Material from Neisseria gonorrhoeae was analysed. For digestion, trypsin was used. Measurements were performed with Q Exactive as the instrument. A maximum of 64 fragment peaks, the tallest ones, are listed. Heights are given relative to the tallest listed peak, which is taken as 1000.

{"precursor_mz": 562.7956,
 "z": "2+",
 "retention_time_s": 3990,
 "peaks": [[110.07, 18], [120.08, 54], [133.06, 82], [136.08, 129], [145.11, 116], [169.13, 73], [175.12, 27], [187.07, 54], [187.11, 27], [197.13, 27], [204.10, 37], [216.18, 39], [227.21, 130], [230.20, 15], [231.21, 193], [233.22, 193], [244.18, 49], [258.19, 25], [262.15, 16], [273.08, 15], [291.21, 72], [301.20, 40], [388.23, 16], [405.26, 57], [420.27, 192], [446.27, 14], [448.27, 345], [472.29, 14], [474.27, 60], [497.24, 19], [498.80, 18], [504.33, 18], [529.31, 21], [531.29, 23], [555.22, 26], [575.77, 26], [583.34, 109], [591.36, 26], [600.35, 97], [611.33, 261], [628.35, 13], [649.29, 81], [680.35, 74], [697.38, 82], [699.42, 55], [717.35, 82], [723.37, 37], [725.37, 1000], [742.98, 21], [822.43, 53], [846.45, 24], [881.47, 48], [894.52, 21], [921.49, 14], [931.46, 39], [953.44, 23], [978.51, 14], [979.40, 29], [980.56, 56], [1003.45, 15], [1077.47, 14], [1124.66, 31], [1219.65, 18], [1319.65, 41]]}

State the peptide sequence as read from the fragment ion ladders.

The neutral mass of the precursor (m/z 562.7956, 2+) is 1123.577 Da.

b ions in order from the N-terminus, measured from a proton (1.007):
b1 244.18: +243.17 = V with the terminal +144.10
b2 301.20: +57.02 = G
b3 448.27: +147.07 = F
b4 611.33: +163.06 = Y
b5 725.37: +114.04 = N
b6 822.43: +97.06 = P
b7 921.49: +99.06 = V
The last b ion falls 185.08 short of MH+ minus water, which corresponds to tentatively A + N, or G + Q, order unknown

These steps get as far as [iTRAQ4plex]-VGFYNPV<185.08>, leaving the gaps open.

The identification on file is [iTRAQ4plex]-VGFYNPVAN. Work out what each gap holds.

185.08 = AN (calculated 185.080)
Calculated mass 1123.578 Da; observed 1123.577 Da.

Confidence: 99%
Fragment assignments: {"133.06": "y1 +N", "204.10": "y2 +A", "244.18": "b1 +[iTRAQ4plex]-V", "301.20": "b2 +G", "448.27": "b3 +F", "611.33": "b4 +Y", "725.37": "b5 +N", "822.43": "b6 +P", "921.49": "b7 +V", "187.07": "y2-17", "497.24": "y5-17", "216.18": "a1", "420.27": "a3", "583.34": "a4", "697.38": "a5", "169.13": "int(PV-28)", "197.13": "int(PV)", "120.08": "Imm-F", "136.08": "Imm-Y", "145.11": "intact tag"}